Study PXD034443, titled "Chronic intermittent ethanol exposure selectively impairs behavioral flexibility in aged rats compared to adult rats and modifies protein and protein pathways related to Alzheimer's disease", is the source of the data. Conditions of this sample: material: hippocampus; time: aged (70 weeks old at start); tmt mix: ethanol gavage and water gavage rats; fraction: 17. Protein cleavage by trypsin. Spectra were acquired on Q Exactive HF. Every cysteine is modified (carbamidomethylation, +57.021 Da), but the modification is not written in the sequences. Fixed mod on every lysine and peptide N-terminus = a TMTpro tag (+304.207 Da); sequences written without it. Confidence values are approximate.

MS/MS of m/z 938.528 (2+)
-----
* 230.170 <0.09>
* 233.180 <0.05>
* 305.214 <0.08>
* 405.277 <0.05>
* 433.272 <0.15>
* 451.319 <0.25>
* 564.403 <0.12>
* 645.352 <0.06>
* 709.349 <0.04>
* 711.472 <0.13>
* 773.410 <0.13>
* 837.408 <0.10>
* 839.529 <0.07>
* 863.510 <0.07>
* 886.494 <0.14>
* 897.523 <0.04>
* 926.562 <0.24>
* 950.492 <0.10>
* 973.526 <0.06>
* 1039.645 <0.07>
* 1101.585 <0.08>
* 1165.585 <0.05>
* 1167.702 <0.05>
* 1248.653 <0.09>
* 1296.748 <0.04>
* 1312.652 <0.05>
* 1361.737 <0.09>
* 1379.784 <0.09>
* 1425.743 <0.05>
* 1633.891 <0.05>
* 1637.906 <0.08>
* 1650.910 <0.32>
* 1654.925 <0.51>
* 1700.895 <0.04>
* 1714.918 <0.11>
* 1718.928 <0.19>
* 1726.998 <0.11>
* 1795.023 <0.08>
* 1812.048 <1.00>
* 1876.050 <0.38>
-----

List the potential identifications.
QM(ox)EQISQFLK (0.99)

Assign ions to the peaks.
305.214 tag ion, 405.277 a1, 433.272 b1, 451.319 y1, 564.403 y2, 645.352 b3-CH4SO, 709.349 b3, 711.472 y3, 773.410 b4-CH4SO, 837.408 b4, 839.529 y4, 886.494 b5-CH4SO, 926.562 y5, 950.492 b5, 973.526 b6-CH4SO, 1039.645 y6, 1101.585 b7-CH4SO, 1165.585 b7, 1167.702 y7, 1248.653 b8-CH4SO, 1296.748 y8, 1312.652 b8, 1361.737 b9-CH4SO, 1379.784 y9-CH4SO, 1425.743 b9, 1876.050 p